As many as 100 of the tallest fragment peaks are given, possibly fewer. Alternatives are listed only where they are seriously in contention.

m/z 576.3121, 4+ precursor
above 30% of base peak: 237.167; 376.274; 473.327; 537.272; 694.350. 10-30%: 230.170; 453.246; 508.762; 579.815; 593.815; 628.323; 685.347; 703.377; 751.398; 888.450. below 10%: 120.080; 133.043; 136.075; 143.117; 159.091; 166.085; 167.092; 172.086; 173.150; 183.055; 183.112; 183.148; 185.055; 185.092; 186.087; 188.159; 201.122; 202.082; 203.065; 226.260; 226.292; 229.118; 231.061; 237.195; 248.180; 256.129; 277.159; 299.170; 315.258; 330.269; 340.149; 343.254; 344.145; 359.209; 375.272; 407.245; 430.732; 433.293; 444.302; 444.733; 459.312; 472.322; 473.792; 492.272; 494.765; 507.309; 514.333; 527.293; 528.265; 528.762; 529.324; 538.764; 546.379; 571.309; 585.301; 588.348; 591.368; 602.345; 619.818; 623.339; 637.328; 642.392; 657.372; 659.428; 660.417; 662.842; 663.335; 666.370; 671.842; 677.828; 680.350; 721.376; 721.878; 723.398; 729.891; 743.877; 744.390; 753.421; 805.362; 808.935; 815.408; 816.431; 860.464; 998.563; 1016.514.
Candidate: [+229.1629]-LTFC[+57.0215]HQGLSNVLDDPK[+229.1629]
ID confidence: 0.99
Mods: a TMT 6/10/11-plex tag on the N-terminus, carbamidomethylation on C4 and a TMT 6/10/11-plex tag on K16
Formula: C96[13C]8H166N24[15N]2O30S
Theoretical neutral mass: 2301.2193 Da
Explained intensity: 68%
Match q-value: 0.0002
From protein: Dipeptidyl peptidase 9 (DPP9, Q86TI2)
Neutral mass: 2301.219 Da
Assignments: 473.33 is y(2), 376.27 is y(1), 537.27 is b(7)^2, 694.35 is b(10)^2, 237.17 is y(2)^2, 230.17 is whole tag, 508.76 is b(6)^2, 593.82 is b(8)^2, 751.40 is b(4), 628.32 is b(9)-18^2, 685.35 is b(10)-18^2, 703.38 is y(4), 888.45 is b(5), 637.33 is b(9)^2, 120.08 is F immonium, 588.35 is y(3), 444.73 is b(5)^2, 591.37 is b(3), 444.30 is b(2), 229.12 is int(LD), 860.46 is a(5), 528.76 is b(7)-17^2, 343.25 is b(1), 1016.51 is b(6), 202.08 is int(SN), 201.12 is int(LS), 183.11 is int(LS-18), 344.15 is int(LDD), 315.26 is a(1), 231.06 is int(DD), 186.09 is int(QG), 299.17 is int(QGL), 133.04 is C(cam) immonium, 203.07 is int(DD-28), 585.30 is b(8)-17^2, 528.27 is b(7)-18^2

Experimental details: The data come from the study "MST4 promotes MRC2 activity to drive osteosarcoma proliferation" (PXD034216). Derived from Homo sapiens. Sample details: strain: SaOS-2; material: osteosarcoma cells; tmt mix: MST4 overexpression and empty vector control, three replicates each. Protein cleavage by trypsin. Instrument used: Orbitrap Fusion. Fragmentation used: HCD.